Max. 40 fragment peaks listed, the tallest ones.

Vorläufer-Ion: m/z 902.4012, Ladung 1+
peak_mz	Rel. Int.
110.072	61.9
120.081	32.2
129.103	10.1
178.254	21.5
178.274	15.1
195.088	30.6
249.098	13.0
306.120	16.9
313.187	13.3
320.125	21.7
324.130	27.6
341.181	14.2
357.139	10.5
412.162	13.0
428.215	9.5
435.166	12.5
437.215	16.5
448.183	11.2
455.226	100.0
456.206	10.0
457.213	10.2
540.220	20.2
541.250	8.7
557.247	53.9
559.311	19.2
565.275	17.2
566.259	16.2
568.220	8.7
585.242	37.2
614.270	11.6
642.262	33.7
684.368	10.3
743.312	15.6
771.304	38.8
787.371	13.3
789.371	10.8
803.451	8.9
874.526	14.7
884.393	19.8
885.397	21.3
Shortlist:
* DGFQHGEL: 99%
Formula: C39H55N11O14; Precursor error: +1.0 ppm; Intensity explained: 71%; Backbone bonds with an ion: 6 of 7; Organism: Homo sapiens; Stretches of unproven order: G2-F3
Assigned peaks: y4 at 455.226, y7 at 787.371, b3 at 320.125, b4 at 448.183, b5 at 585.242, b6 at 642.262, b7 at 771.304, y4-H2O at 437.215, y5-H2O at 565.275, y5-NH3 at 566.259, b5-NH3 at 568.220, a5 at 557.247, a6 at 614.270, a7 at 743.312, prec-H2O at 884.393, internal-HG at 195.088, internal-HGE-H2O at 306.120, internal-HGE at 324.130, Imm-H at 110.072, Imm-F at 120.081, prec-H2O M+1 at 885.397

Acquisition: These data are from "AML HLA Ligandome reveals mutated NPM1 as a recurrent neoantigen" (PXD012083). Sample species: Homo sapiens. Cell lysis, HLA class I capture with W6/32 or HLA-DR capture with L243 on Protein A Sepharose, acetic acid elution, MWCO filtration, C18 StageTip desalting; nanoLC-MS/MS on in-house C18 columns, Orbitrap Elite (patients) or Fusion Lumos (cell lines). Experimental condition: clinical group: acute myeloid leukemia; extract: HLA-bound peptides (immunoprecipitation). Keep in mind that nobody digested this sample with a protease before measuring it. The data were collected using HCD fragmentation.